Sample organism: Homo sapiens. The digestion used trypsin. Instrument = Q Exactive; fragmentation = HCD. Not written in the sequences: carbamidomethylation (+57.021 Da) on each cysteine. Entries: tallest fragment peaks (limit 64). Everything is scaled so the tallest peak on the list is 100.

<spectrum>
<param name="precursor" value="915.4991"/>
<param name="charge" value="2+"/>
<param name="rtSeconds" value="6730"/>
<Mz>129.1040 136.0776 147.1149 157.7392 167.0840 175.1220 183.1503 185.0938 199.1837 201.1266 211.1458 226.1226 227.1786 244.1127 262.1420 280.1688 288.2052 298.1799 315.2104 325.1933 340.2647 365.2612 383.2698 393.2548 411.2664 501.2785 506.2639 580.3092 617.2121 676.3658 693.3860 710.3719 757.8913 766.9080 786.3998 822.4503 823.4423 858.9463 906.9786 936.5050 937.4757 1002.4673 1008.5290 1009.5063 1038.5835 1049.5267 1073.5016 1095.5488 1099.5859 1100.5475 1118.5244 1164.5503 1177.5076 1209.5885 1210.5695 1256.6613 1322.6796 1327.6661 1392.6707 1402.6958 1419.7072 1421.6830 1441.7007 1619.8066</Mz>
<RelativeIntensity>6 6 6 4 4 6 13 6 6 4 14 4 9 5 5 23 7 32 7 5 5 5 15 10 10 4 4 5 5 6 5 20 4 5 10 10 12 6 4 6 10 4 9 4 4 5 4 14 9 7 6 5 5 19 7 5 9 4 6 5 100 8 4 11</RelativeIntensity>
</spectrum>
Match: LPSLPLNSADEIYELR
Confidence: confident
Runners-up: n/a
Mass error: +14.5 ppm
Backbone bonds with an ion: 13 of 15
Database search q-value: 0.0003
From protein: CD109 antigen (CD109, Q6YHK3)
Location: 90-105
Taxon: Homo sapiens
Peak identities:
136.0776	imm(Y)
167.0840	int(PS-H2O)
175.1220	y1
183.1503	a2
185.0938	int(PS)
201.1266	int(SL)
211.1458	b2
280.1688	b3-H2O
288.2052	y2
298.1799	b3
383.2698	a4
393.2548	b4-H2O
411.2664	b4
580.3092	y4
676.3658	y5-NH3
693.3860	y5
710.3719	y12++
757.8913	y13-H2O++
766.9080	y13++
822.4503	y6
858.9463	y15++
906.9786	precursor-NH3++
937.4757	y7
1008.5290	b10
1095.5488	y9
1209.5885	y10
1322.6796	y11
1402.6958	y12-NH3
1419.7072	y12
1619.8066	y14